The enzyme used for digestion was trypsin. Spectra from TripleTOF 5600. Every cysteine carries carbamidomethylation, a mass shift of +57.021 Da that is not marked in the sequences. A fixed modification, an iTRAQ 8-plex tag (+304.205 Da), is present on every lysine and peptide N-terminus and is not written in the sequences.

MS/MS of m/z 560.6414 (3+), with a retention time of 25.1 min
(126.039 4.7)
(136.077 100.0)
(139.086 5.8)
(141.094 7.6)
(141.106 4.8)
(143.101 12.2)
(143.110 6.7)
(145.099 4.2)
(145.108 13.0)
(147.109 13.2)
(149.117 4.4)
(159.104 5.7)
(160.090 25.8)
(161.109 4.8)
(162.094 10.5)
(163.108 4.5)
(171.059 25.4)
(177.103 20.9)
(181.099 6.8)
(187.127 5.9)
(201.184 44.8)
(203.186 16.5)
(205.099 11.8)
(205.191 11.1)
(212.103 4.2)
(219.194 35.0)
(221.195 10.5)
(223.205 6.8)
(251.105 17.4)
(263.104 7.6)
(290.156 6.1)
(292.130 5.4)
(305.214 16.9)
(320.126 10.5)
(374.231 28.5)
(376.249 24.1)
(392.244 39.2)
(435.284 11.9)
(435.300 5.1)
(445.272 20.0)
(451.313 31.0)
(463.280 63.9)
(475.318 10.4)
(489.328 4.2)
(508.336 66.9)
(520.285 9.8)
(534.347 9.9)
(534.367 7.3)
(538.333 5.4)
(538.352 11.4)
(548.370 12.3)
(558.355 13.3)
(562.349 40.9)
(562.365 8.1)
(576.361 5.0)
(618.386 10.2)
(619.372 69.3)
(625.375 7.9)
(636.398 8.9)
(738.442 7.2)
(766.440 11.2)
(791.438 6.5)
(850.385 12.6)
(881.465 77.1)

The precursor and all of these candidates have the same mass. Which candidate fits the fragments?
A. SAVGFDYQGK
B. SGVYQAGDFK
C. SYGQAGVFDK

A; SAVGFDYQGK.

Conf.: confident
Explained peaks: 136.077 Y immonium, 177.103 int(GF-CO), 205.099 int(GF), 263.104 int(FD), 292.130 int(YQ), 305.214 tag ion, 392.244 b(1), 435.284 a(2), 445.272 b(2)-H2O, 451.313 y(1), 463.280 b(2), 508.336 y(2), 534.347 a(3), 562.349 b(3), 618.386 y(3)-H2O, 619.372 b(4), 636.398 y(3), 738.442 a(5), 766.440 b(5), 881.465 b(6)